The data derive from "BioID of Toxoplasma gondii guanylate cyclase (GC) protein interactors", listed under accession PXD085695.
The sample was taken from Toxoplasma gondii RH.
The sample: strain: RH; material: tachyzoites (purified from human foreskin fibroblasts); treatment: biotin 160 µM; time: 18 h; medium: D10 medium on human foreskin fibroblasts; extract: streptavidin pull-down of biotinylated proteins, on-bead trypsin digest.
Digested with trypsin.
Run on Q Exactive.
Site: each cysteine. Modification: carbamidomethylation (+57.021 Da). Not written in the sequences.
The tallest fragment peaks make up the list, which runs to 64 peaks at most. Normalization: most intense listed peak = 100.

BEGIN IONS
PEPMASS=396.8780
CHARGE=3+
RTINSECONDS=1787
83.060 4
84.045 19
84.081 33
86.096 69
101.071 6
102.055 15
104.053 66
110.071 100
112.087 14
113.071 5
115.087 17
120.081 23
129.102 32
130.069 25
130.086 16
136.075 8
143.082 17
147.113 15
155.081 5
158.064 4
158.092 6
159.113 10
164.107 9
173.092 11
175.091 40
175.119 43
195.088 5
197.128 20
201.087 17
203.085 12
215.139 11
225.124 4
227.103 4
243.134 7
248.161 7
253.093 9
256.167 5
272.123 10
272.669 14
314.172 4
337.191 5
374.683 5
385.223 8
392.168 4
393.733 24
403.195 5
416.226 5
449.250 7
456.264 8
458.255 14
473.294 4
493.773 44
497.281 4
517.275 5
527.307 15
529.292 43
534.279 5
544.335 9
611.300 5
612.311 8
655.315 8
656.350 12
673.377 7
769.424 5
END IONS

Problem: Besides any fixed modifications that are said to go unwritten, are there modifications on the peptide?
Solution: No, none to report.

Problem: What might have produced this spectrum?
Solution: MAAELEAAARR
Conf.: very strong

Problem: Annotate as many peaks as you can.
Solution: 175.119 is y1, 473.294 is y4, 544.335 is y5, 272.669 is y5²⁺, 673.377 is y6, 337.191 is y6²⁺, 393.733 is y7²⁺, 458.255 is y8²⁺, 493.773 is y9²⁺, 529.292 is y10²⁺, 203.085 is b2, 158.092 is y1-NH3, 456.264 is y4-NH3, 527.307 is y5-NH3, 656.350 is y6-NH3, 385.223 is y7-NH3²⁺, 449.250 is y8-H2O²⁺, 175.091 is a2, 115.087 is internal AA-CO, 143.082 is internal AA, 173.092 is internal AE-CO, 201.087 is internal AE, 215.139 is internal EL-CO, 225.124 is internal EL-H2O, 243.134 is internal EL, 272.123 is internal AAE, 314.172 is internal AEL, 84.045 is E-H2O immonium, 86.096 is L/I immonium, 102.055 is E immonium, 104.053 is M immonium, 112.087 is R-NH3 immonium

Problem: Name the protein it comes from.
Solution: Ribosomal protein RPL4 (TGVEG_309120, A0A125YJY9), residues 422 to 432; number of other genes with the same peptide: 1.

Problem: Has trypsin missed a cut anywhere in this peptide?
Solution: Missed cleavages: 1; C-terminal to R10.